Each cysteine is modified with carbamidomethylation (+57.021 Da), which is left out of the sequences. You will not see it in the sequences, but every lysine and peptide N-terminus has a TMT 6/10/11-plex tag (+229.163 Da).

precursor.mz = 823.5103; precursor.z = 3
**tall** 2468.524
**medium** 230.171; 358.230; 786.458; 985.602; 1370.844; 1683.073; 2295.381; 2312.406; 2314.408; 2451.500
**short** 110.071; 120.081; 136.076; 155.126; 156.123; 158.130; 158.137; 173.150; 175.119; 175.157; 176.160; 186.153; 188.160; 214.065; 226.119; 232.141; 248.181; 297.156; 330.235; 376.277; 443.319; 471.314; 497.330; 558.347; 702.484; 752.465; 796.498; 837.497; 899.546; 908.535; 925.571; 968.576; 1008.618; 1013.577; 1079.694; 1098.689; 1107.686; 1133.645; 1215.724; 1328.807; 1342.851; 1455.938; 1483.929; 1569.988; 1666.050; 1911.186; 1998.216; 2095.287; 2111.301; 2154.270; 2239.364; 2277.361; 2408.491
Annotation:
y1 +R	175.119
y2 +G	232.141
y4 +KL	702.484
y7 +PGE	985.602
y8 +L	1098.689
y9 +K	1455.938
y10 +N	1569.988
y11 +I	1683.073
y13 +LD	1911.186
y14 +S	1998.216
y15 +L	2111.301
b1 +Q	358.230
b2 +L	471.314
b3 +S	558.347
b5 +LD	786.458
b6 +I	899.546
b7 +N	1013.577
b8 +K	1370.844
b9 +L	1483.929
y7-17	968.576
y11-17	1666.050
a1	330.235
a2	443.319
a8	1342.851
precursor	2468.524
cleaved tag	230.171
Putative peptide: QLSLDINKLPGEKLGR
Certainty: 0.99
Could also be: none close
PTMs: only the fixed ones; Mass error: -0.2 ppm; Matched intensity: 60%; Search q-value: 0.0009; Measured neutral mass: 2467.509 Da; Stretches of unproven order: L4-D5, P10-E12, K13-L14

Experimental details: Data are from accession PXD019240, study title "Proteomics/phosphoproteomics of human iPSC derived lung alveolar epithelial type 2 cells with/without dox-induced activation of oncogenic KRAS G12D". This one is from Homo sapiens. Sample details: strain: iPSC line with NKX2-1 GFP and SFTPC tdTomato reporters; material: iPSC-derived alveolar epithelial type 2 cells; genotype: doxycycline-inducible KRAS G12D in AAVS1; extract: whole proteome; tmt mix: doxycycline vs vehicle. Protease used: trypsin. Instrument | Q Exactive HF-X. Multiply charged fragments may be listed at their singly charged m/z, since the data were charge-deconvoluted.